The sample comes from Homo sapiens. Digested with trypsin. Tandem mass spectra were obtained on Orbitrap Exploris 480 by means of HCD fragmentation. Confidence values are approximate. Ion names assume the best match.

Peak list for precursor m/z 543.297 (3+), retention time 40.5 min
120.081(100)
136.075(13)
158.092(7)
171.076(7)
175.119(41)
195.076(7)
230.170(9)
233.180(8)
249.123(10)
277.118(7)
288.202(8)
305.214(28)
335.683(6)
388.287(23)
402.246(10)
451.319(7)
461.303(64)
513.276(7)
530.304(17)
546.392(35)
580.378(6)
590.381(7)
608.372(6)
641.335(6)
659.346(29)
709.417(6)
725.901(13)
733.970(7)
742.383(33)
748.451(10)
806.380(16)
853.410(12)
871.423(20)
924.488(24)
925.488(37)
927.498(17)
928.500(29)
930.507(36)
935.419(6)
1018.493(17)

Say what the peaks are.
y1 = 175.119; y2 = 288.202; y3 = 402.246; y4 = 530.304; y5 = 659.346; y6 = 806.380; y7 = 935.419; b2 = 546.392; y1-NH3 = 158.092; y4-NH3 = 513.276; y5-H2O = 641.335; y6-CH4SO = 742.383; y7-CH4SO = 871.423; y8-CH4SO = 1018.493; internal K[+304.2071]FE = 709.417; Imm-F = 120.081; intact tag = 305.214

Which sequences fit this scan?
{"IK[+304.2071]FEM[+15.9949]EQNLR": "99%"}